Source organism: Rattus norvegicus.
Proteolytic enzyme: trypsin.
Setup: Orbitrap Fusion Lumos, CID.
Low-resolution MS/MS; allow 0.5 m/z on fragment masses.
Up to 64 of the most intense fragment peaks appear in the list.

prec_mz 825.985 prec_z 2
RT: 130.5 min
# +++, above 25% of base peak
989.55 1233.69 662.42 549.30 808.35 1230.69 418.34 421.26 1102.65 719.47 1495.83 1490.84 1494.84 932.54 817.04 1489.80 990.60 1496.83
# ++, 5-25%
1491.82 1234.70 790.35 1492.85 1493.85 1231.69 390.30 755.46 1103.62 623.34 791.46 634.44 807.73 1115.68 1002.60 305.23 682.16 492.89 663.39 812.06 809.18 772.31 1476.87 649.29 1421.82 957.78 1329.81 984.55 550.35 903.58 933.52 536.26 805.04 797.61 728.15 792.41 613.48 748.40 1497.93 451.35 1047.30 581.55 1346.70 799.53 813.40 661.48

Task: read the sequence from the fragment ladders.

Neutral precursor mass: 1649.955 Da, from m/z 825.985 at charge 2+.

In the y series, reading runs from the C-terminus and begins at water plus a proton (19.018):
y? 421.26: +402.24 = unidentified residues
y? 536.26: +115.00 = D
y? 649.29: +113.03 = L/I
y? 748.40: +99.11 = V
y? 932.54: +184.14 = a gap, perhaps A + L/I, or P + S
y? 989.55: +57.01 = G
y? 1102.65: +113.10 = L/I
y? 1233.69: +131.04 = M
From the final y ion to the full peptide (MH+): 417.27 = L/I with the terminal +304.21

b series from the N-terminal end, starting value H+ (1.007):
b1 418.34: +417.33 = L/I with the terminal +304.21
b2 549.30: +130.96 = M
b3 662.42: +113.12 = L/I
b4 719.47: +57.05 = G
b6 903.58: +184.11 = a gap, perhaps A + L/I, or P + S
b7 1002.60: +99.02 = V
b8 1115.68: +113.08 = L/I
b9 1230.69: +115.01 = D
b10 1329.81: +99.12 = V
b11 1476.87: +147.06 = F
Last b -> MH+ - H2O (whole peptide): 156.08 = R

That gives [TMTpro]-LMLG[184.11]VLDVFR; these steps do not settle the rest. Read L as L or I.

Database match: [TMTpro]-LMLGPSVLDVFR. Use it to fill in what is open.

184.11: PS, 184.085 by calculation
Peptide mass: 1649.950 Da (calculated).

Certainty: almost certain, 99%
Fragment assignments:
421.26: y3
536.26: y4
649.29: y5
748.40: y6
932.54: y8
989.55: y9
1102.65: y10
1233.69: y11
418.34: b1
549.30: b2
662.42: b3
719.47: b4
903.58: b6
1002.60: b7
1115.68: b8
1230.69: b9
1329.81: b10
1476.87: b11
305.23: y2-NH3
799.53: b5-NH3
984.55: b7-H2O
390.30: a1
634.44: a3
817.04: prec-H2O++
550.35: b2 isotope
663.39: b3 isotope
933.52: y8 isotope
990.60: y9 isotope
1103.62: y10 isotope
1231.69: b9 isotope
1234.70: y11 isotope